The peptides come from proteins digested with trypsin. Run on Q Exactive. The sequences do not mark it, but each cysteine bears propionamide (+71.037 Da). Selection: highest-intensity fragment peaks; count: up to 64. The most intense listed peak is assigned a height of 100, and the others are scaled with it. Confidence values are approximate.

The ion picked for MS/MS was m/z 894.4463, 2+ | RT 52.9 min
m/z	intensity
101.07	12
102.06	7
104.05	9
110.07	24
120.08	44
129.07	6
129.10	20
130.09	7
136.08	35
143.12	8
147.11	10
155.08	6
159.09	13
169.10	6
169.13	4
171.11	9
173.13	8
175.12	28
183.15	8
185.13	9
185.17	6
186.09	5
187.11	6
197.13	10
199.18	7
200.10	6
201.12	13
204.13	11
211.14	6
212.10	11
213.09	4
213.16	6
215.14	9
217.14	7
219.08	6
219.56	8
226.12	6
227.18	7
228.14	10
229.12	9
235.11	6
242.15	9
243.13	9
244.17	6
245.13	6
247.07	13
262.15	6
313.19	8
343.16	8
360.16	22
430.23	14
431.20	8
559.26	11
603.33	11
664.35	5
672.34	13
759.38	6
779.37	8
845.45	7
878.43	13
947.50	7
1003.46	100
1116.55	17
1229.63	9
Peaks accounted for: 101.07 -> Imm-Q, 104.05 -> Imm-M, 175.12 -> y1, 219.08 -> a2, 247.07 -> b2, 313.19 -> internal LAQ, 360.16 -> b3, 431.20 -> b4, 559.26 -> b5, 672.34 -> b6, 1003.46 -> y10, 1116.55 -> y11, 1229.63 -> y12
Top candidate: DMLAQLIPGMDVSGQGR (0.99)
Mods: none | Chemical formula: C74H126N22O25S2 | Calculated monoisotopic mass: 1786.8706 Da | Error: +4.2 ppm | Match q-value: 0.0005 | Neutral mass: 1786.878 Da